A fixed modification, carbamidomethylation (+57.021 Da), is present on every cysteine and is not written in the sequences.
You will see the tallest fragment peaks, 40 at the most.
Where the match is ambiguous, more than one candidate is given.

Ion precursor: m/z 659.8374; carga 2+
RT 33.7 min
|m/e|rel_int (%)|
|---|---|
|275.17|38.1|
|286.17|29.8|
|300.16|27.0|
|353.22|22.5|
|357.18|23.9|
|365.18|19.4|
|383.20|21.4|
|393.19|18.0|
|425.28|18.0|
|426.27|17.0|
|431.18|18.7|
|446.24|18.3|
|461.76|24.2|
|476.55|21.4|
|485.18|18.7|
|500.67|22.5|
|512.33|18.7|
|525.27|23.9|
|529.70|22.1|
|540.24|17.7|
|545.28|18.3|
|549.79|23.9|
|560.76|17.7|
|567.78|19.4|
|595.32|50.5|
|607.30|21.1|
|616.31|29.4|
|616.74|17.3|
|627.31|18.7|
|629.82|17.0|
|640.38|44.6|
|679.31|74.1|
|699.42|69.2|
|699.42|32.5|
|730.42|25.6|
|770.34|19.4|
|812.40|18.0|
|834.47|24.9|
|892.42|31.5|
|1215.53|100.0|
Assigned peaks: 275.17 [y3], 567.78 [y11^2], 640.38 [b6], 679.31 [y7], 892.42 [y9]
Leading candidate: ALLENVAGEM(ox)GAK
Probability: 90%
Modified residues: oxidation on M10 | Elemental formula: C55H95N15O20S | Calculated mass: 1317.6599 Da | Mass error: +0.3 ppm | Explained intensity: 19% | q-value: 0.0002 | Neutral mass: 1317.660 Da

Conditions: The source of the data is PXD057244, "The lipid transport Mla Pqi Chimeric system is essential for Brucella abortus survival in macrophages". The sample material stems from Brucella abortus. Conditions of this sample: material: cell lysate; extract: Strep-tag affinity pull-down of MpcA (MagStrep XT beads). Digestion: trypsin. The peptides were measured on timsTOF Pro.